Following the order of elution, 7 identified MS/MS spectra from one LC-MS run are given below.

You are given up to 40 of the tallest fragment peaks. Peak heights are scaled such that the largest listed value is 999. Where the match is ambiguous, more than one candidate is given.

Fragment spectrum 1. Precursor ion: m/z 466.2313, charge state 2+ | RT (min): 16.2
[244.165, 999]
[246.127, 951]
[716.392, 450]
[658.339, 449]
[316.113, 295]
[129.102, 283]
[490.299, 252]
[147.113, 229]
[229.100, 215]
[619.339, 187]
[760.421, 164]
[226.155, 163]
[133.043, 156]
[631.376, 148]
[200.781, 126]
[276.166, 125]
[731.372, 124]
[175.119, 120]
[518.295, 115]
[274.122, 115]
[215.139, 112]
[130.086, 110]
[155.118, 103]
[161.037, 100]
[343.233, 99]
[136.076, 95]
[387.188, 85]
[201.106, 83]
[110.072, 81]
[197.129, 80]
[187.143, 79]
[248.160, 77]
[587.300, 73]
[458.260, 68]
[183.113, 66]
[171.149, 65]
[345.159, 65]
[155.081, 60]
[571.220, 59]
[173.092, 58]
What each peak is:
147.113: y1
244.165: y2
343.233: y3
458.260: y4
587.300: y5
658.339: y6
274.122: b2
345.159: b3
129.102: y1-H2O
130.086: y1-NH3
226.155: y2-H2O
571.220: b5-H2O
133.043: a1
246.127: a2
197.129: internal VP
316.113: internal AED
Rank 1: C(cam)LAEDVPK, 99%
Modified residues: carbamidomethylation on C1
Chemical formula: C39H66N10O14S
Cleavages seen: 6 of 7
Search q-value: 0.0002
Source protein: Mitochondrial-processing peptidase subunit beta (LOC410022, A0A7M7R5Y6)
Location: 132-139
Species: Apis mellifera
Precursor neutral mass: 930.448 Da
Residues whose order the peaks leave open: C1-L2

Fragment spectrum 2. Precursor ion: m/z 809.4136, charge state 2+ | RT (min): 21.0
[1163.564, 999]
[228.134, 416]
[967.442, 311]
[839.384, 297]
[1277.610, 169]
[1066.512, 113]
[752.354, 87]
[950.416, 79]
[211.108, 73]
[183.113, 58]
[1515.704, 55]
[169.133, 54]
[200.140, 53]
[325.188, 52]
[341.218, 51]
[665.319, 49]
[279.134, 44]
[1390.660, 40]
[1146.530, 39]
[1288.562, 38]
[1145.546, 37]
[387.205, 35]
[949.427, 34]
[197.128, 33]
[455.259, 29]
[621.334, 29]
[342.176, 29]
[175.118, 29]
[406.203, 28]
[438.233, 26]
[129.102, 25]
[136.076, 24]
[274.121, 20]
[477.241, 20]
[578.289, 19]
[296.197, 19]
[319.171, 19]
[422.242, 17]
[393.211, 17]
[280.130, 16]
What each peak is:
175.118: y1
319.171: y3
406.203: y4
477.241: y5
578.289: y6
665.319: y7
752.354: y8
839.384: y9
967.442: y10
1066.512: y11
1163.564: y12
1277.610: y13
228.134: b2
341.218: b3
455.259: b4
949.427: y10-H2O
950.416: y10-NH3
1145.546: y12-H2O
1146.530: y12-NH3
211.108: b2-NH3
438.233: b4-NH3
200.140: a2
169.133: internal PV-CO
197.128: internal PV
325.188: internal INP
342.176: internal NIN
Rank 1: LNINPVQSSSTASSGR, 99%
Modified residues: none
Chemical formula: C65H112N22O26
Cleavages seen: 13 of 15
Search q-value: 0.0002
Source protein: Lamin-C isoform X1 (LOC413222, A0A7M7IPV2)
Location: 401-416
Species: Apis mellifera
Precursor neutral mass: 1616.813 Da
Residues whose order the peaks leave open: L1-N2, S14-G15

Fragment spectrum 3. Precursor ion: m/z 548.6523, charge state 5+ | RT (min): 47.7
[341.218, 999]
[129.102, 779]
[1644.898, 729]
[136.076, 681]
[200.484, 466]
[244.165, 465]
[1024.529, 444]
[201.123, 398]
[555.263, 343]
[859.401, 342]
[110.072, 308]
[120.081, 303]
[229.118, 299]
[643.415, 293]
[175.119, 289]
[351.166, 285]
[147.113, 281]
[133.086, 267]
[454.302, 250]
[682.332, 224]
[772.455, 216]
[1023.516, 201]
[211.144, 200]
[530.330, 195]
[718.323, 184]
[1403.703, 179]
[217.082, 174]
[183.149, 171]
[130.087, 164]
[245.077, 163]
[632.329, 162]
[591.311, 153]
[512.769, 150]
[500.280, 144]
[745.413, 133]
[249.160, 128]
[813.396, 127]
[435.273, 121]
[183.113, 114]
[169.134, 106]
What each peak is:
147.113: y1
244.165: y2
341.218: y3
454.302: y4
229.118: b2
859.401: b7
129.102: y1-H2O
130.087: y1-NH3
201.123: a2
110.072: Imm-H
Rank 1: DILHEHNVDDNEDHDENMIIPPK, 90%
Modified residues: none
Chemical formula: C115H175N33O43S
Cleavages seen: 6 of 22
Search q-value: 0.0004
Precursor neutral mass: 2738.225 Da
Residues whose order the peaks leave open: D1-I2, L3-N7, V8-I19
Likely interfering peptide: RLTEKDEEIEIIR, 3+, precursor 548.64. Ions: y1 175.119, b4 500.280, y4 530.330, y5 643.415, y6 772.455

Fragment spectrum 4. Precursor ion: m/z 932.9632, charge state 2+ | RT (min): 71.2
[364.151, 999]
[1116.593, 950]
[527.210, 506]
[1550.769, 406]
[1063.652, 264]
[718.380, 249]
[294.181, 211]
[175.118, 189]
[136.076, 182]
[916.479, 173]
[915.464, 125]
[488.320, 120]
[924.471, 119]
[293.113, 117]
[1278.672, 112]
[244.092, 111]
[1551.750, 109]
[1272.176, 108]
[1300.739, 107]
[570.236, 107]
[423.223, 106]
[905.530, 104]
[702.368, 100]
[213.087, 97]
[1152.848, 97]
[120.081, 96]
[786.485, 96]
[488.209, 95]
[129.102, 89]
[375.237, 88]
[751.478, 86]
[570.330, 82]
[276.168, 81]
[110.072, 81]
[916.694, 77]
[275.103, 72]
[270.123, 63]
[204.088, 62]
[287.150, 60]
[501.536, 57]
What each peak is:
175.118: y1
276.168: y2
375.237: y3
488.320: y4
786.485: y7
1550.769: y14
570.236: b5-H2O
287.150: a2
120.081: Imm-F
Rank 1: QWGTDESQFNAILVTR, 90%
Modified residues: none
Chemical formula: C82H125N23O27
Cleavages seen: 6 of 15
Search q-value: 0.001
Source protein: Annexin (LOC412487, A0A7M7L4W3)
Location: 192-207
Species: Apis mellifera
Precursor neutral mass: 1863.912 Da
Residues whose order the peaks leave open: Q1-W2, G3-F9, N10-I12

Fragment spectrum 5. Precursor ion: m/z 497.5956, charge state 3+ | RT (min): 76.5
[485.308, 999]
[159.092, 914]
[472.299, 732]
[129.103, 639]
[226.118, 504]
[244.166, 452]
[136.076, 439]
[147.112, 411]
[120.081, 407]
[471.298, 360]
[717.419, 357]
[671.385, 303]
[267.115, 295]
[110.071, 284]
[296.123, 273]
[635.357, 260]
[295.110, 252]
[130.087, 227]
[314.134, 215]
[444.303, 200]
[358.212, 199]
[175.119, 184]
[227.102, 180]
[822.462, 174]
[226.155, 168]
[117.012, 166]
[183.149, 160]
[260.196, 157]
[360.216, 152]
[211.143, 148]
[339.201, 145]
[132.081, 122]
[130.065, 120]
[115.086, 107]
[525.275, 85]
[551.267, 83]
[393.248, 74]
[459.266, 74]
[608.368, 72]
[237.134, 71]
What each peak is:
147.112: y1
260.196: y2
485.308: y4
671.385: y5
295.110: b2
129.103: y1-H2O
130.087: y1-NH3
267.115: a2
296.123: internal PES-H2O
314.134: internal PES
339.201: internal PQI
136.076: Imm-Y
159.092: Imm-W
Rank 1: MYVPESLWPQIK, 90%
Modified residues: none
Chemical formula: C71H107N15O18S
Cleavages seen: 5 of 11
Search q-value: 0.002
Source protein: Multifunctional fusion protein (LOC551113, A0A7M7GYT3)
Location: 358-369
Species: Apis mellifera
Precursor neutral mass: 1489.765 Da
Residues whose order the peaks leave open: M1-Y2, V3-L7, P9-Q10

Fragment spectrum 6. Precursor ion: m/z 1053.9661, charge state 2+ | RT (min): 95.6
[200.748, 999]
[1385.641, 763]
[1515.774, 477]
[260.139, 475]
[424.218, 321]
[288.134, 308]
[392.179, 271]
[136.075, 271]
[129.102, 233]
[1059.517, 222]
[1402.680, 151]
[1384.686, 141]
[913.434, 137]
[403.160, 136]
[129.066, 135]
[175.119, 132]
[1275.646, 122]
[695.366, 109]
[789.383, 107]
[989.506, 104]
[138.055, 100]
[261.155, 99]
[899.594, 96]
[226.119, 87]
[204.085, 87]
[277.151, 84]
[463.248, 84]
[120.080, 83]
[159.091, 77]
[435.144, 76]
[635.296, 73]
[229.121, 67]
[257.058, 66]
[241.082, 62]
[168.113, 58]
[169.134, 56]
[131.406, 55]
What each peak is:
261.155: y2
424.218: y3
695.366: y6
913.434: y8
1385.641: y12
288.134: b2
403.160: b3
129.102: y1-H2O
260.139: a2
120.080: Imm-F
136.075: Imm-Y
159.091: Imm-W
Rank 1: TWDGFDPFNNSMSALYNK, 90%
Modified residues: none
Chemical formula: C95H131N23O30S
Cleavages seen: 7 of 17
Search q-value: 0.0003
Source protein: Rab GDP dissociation inhibitor (411765, A0A7M7R9B8)
Location: 156-173
Species: Apis mellifera
Precursor neutral mass: 2105.918 Da
Residues whose order the peaks leave open: T1-W2, G4-D6, P7-N10, S11-M12, S13-L15, N17-K18

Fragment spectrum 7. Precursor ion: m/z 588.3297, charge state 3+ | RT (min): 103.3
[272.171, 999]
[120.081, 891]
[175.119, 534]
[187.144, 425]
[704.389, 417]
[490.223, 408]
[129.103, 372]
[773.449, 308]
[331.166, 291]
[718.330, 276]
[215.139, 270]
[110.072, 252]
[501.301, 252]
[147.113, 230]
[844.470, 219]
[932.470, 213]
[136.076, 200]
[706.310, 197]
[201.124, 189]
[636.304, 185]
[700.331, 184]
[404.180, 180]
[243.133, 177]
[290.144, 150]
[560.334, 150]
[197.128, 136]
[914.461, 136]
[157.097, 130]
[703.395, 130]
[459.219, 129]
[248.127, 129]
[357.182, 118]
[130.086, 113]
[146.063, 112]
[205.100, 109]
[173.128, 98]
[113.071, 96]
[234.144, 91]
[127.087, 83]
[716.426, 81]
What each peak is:
147.113: y1
234.144: y2
501.301: y5
844.470: y8
129.103: y1-H2O
130.086: y1-NH3
120.081: Imm-F
Rank 1: QIFNVVFATELPGLSK, 90%
Modified residues: none
Chemical formula: C83H131N19O23
Cleavages seen: 4 of 15
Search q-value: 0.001
Source protein: Uncharacterized protein LOC413056 (LOC413056, A0A7M7MY60)
Location: 178-193
Species: Apis mellifera
Precursor neutral mass: 1761.967 Da
Residues whose order the peaks leave open: Q1-A8, T9-L11, P12-L14

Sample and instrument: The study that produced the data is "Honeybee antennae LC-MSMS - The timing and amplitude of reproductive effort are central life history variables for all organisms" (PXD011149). The specimen is from Apis mellifera. Proteins were subjected to digestion with trypsin. Tandem mass spectra were obtained on Q Exactive.